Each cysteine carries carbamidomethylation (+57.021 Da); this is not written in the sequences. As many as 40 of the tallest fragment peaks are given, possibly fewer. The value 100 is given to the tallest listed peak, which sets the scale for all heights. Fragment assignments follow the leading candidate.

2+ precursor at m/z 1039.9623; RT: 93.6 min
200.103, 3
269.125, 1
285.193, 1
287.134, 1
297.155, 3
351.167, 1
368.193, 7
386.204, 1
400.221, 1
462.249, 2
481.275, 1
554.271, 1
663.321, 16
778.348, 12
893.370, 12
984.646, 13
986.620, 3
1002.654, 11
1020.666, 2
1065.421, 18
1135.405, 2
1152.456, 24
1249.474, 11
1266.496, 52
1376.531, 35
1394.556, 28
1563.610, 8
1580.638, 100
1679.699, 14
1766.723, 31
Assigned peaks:
462.249	y3 +WTR
663.321	y5 +SN
778.348	y6 +D
893.370	y7 +D
1065.421	y9 +GD
1152.456	y10 +S
1266.496	y11 +N
1394.556	y12 +Q
1580.638	y13 +W
1679.699	y14 +V
1766.723	y15 +S
200.103	b3 +GAA
400.221	b5 +IS
1249.474	y11-NH3
1376.531	y12-H2O
1563.610	y13-NH3
481.275	b6-H2O
Candidate: GAAISVWQNSGDDDSNWTR
Confidence: 99%
Other contenders: n/a
Molecular formula: C87H127N27O33
Monoisotopic mass: 2077.9090 Da
Protein: Glycoside hydrolase (CHLRE_03g171050v5, A0A2K3DX29)
Position in protein: 26-44
Protein's organism: Chlamydomonas reinhardtii
Stretches of unproven order: G1-A3, G11-D12, S15-N16, W17-R19

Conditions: Source species: Chlamydomonas reinhardtii. Sample details: material: isolated lipid droplets; treatment: nitrogen starvation; genotype: wild type. Digestion: trypsin. Spectra were acquired on Q Exactive HF.